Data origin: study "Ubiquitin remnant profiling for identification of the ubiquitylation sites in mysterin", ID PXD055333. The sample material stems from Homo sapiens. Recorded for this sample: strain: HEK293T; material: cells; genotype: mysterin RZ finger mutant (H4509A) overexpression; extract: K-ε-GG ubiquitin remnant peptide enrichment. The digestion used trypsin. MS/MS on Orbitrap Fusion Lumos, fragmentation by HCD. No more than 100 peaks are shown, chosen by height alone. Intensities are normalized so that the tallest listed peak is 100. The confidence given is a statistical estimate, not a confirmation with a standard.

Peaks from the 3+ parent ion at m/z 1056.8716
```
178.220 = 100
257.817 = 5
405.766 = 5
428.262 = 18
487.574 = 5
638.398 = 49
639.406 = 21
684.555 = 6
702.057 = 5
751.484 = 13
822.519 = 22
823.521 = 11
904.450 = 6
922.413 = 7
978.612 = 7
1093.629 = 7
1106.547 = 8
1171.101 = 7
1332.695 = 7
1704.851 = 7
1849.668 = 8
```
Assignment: K[GG]MTEFGNLALIDQDAGQEDGVAIPLPGVR - high, 90%
Monoisotopic mass: 3167.5921 Da | Mass error: +0.3 ppm | Matched intensity: 52% | From protein: Periodic tryptophan protein 2 homolog (PWP2, Q15269) | Residues: 662-690 | Measured neutral mass: 3167.593 Da | Residues whose order the peaks leave open: K1-N7, L8-I11, D12-E18, G20-V21, P24-L25, P26-R29
Assignments:
428.262 → y4
638.398 → y6
639.406 → y6 13C
751.484 → y7
822.519 → y8
823.521 → y8 13C
922.413 → b7
978.612 → y10
1093.629 → y11
1332.695 → b11
1704.851 → y17-NH3